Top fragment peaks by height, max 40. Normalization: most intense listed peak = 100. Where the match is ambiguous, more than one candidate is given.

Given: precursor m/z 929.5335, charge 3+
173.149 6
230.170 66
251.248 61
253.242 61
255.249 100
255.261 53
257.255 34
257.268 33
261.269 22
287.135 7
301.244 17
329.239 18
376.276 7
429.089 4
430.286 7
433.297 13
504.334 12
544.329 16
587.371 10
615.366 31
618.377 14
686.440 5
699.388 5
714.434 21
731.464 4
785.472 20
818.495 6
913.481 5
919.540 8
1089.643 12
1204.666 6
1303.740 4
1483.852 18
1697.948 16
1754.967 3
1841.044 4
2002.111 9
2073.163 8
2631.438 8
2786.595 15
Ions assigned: 376.276 = y1 +K[TMT6plex]; 433.297 = y2 +G; 504.334 = y3 +A; 618.377 = y4 +N; 731.464 = y5 +I; 818.495 = y6 +S; 919.540 = y7 +T; 1089.643 = y9 +GL; 1204.666 = y10 +D; 1303.740 = y11 +V; 2002.111 = y15; 2073.163 = y16 +A; 329.239 = b1 +[TMT6plex]-V; 430.286 = b2 +T; 544.329 = b3 +N; 615.366 = b4 +A; 714.434 = b5 +V; 785.472 = b6 +A; 1483.852 = b10; 1697.948 = b12 +VD; 1754.967 = b13 +G; 301.244 = a1; 587.371 = a4; 686.440 = a5; 2786.595 = p; 287.135 = int(TNA); 699.388 = int(PEK[TMT6plex]D); 913.481 = int(PEK[TMT6plex]DVD); 230.170 = tag ion
Shortlist:
  [TMT6plex]-VTNAVAPEK[TMT6plex]DVDGLTSINAGK[TMT6plex] (0.99)
PTMs: a TMT 6/10/11-plex tag on the N-terminus, a TMT 6/10/11-plex tag on K9 and a TMT 6/10/11-plex tag on K21
Chemical formula: C113[13C]12H211N28[15N]3O39
Calculated mass: 2785.5794 Da
Mass error: -0.3 ppm
Intensity explained: 50%
Cleavages seen: 17 of 20
Measured neutral mass: 2785.579 Da

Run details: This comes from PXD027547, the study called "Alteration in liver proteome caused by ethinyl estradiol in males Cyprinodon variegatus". Sample organism: Cyprinodon variegatus. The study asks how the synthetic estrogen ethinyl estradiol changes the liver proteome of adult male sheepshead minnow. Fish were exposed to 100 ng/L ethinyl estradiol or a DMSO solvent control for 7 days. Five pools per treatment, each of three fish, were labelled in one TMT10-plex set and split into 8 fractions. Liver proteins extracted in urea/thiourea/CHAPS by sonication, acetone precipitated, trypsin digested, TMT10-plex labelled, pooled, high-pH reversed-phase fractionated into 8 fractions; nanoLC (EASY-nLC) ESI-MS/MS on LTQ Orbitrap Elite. Protease for the digest: trypsin. Spectra were acquired on LTQ Orbitrap Elite.